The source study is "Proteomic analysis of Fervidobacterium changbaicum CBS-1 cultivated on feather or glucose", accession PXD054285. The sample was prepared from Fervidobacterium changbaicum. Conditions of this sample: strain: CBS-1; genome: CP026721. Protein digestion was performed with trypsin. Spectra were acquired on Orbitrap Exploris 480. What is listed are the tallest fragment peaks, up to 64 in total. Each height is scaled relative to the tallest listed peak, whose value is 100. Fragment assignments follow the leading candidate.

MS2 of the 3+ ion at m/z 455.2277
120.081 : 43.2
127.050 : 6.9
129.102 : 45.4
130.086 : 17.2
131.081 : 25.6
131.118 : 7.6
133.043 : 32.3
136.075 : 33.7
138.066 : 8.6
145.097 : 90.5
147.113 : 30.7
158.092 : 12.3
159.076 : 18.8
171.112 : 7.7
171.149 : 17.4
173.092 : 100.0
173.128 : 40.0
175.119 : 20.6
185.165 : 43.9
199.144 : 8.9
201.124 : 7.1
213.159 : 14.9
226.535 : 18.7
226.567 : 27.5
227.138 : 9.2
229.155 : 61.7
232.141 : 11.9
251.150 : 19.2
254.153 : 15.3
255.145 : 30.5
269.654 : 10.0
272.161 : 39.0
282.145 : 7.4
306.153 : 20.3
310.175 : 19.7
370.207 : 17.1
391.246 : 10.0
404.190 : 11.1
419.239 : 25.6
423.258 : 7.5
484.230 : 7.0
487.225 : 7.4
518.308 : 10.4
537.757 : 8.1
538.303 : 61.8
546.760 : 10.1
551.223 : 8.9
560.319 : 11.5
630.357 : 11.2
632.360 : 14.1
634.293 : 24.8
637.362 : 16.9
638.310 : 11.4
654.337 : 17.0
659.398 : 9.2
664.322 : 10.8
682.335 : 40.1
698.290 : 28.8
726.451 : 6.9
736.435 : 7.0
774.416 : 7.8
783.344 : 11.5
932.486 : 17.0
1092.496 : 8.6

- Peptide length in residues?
  Residues: 12.

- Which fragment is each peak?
  y_1+	147.113
y_2+	310.175
y_3+	423.258
y_4+	560.319
y_6+	774.416
y_8+	932.486
y_9++	546.760
b_2+	159.076
b_3+	272.161
y_1-H2O+	129.102
y_1-NH3+	130.086
y_9-H2O++	537.757
y_11-NH3++	638.310
b_3-H2O+	254.153
a_2+	131.081
p++	682.335
C(cam) immonium	133.043
Y immonium	136.075

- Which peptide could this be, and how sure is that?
  1. ASIC[Carbamidomethyl]GTDVHIYK (0.99)

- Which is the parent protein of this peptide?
  L-threonine 3-dehydrogenase (CBS1_05695, A0ABX5QUQ6), residues 38 to 49.

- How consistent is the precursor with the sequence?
  Calc. m/z 455.2273, error +0.8 ppm.

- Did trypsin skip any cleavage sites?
  Missed sites: 0.